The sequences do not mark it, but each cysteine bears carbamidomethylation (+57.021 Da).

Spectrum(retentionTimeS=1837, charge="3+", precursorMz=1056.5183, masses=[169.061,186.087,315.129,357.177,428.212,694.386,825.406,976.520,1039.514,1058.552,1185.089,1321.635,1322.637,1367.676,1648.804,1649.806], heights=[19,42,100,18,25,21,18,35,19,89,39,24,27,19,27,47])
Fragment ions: y6 (694.386) | y9 (976.520) | y15 (1648.804) | b2 (186.087) | b3 (315.129) | b4 (428.212) | b2-NH3 (169.061) | NEI internal (357.177) | y15 M+1 (1649.806)
Interpretation: ANEIVASDPALYFQPGQFENPANPAIHEK
Conf.: tentative
Neutral mass: 3166.533 Da

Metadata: Conditions of this sample: material: biological traces on historical clothing; extract: SDS-PAGE single band, trypsin digest. Peptides were generated by digestion with trypsin. The mass spectrometer used for acquisition was Orbitrap Astral.